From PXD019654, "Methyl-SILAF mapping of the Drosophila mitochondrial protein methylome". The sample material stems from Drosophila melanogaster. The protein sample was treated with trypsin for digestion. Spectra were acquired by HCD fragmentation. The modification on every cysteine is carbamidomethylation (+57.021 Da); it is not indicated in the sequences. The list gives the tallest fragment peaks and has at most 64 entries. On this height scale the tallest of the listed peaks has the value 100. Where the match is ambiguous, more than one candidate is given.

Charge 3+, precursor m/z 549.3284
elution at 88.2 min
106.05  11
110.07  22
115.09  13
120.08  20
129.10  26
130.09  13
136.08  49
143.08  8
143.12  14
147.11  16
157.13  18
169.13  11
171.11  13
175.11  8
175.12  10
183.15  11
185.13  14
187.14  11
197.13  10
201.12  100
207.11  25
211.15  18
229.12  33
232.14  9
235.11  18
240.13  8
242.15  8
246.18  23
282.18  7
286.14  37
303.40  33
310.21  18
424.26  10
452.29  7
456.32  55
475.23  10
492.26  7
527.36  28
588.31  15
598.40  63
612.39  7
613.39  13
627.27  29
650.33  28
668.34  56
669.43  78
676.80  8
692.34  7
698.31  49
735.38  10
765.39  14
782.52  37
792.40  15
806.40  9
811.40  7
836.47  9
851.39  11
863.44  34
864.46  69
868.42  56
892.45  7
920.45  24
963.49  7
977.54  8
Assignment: TTAVHSAPVLAAAPIVK
Conf.: secure
Modifications: none
Theoretical neutral mass: 1644.9563 Da
Precursor mass error: +4.3 ppm
Bonds covered: 9 of 16
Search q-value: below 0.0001
From protein: LP19160p (Dmel\CG13044, Q9VV23)
Species: Drosophila melanogaster
Ion assignments: 147.11 [y1+], 246.18 [y2+], 456.32 [y4+], 527.36 [y5+], 598.40 [y6+], 669.43 [y7+], 782.52 [y8+], 668.34 [b7+], 765.39 [b8+], 864.46 [b9+], 977.54 [b10+], 129.10 [y1-H2O+], 130.09 [y1-NH3+], 492.26 [b5-H2O+], 650.33 [b7-H2O+], 175.11 [a2+], 836.47 [a9+], 240.13 [int. AAP], 282.18 [int. API], 310.21 [int. PVL], 452.29 [int. PVLAA], 110.07 [immonium H]